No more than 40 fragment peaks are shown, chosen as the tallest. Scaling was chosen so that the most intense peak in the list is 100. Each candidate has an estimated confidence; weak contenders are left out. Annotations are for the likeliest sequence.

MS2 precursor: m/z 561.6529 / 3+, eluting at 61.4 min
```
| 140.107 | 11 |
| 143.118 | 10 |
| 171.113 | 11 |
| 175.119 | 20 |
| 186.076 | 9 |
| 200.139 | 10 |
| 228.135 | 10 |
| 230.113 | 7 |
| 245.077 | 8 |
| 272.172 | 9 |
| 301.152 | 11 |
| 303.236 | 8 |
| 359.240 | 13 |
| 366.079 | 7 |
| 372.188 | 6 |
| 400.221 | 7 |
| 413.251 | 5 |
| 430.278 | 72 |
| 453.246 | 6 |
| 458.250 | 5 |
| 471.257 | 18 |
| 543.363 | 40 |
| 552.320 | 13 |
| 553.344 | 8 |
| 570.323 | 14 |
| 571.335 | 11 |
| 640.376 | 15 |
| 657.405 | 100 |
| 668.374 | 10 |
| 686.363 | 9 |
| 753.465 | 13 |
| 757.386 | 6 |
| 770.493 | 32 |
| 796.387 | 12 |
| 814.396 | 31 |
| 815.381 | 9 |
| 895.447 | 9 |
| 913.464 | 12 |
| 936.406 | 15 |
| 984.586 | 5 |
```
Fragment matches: 175.119 (y1), 359.240 (y2), 430.278 (y3), 543.363 (y4), 657.405 (y5), 770.493 (y6), 984.586 (y8), 171.113 (b2), 400.221 (b4), 471.257 (b5), 570.323 (b6), 814.396 (b8), 913.464 (b9), 413.251 (y3-NH3), 640.376 (y5-NH3), 753.465 (y6-NH3), 453.246 (b5-H2O), 552.320 (b6-H2O), 796.387 (b8-H2O), 895.447 (b9-H2O), 143.118 (a2), 200.139 (internal LN-CO), 228.135 (internal LN), 230.113 (internal TQ), 245.077 (internal ED), 301.152 (internal ATQ), 372.188 (internal ATQA)
Best candidate: VATQAVEDVLNIAK[Propionyl]R (high, 90%)
Modified residues: propionylation on K14 | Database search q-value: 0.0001 | Taxon: Homo sapiens | Observed mass: 1681.937 Da | Residues the ladder does not order: V1-A2, T3-Q4

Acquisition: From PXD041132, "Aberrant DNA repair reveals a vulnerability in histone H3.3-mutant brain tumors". The sample is from Homo sapiens. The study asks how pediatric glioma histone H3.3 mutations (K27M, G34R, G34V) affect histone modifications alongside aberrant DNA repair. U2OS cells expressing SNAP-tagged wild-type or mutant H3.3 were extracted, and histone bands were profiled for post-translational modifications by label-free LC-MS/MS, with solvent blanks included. Sample conditions: strain: U2OS; material: cells (histone gel bands from total extract). Digestion protease: trypsin. Spectra were acquired by HCD fragmentation; the instrument was Q Exactive HF.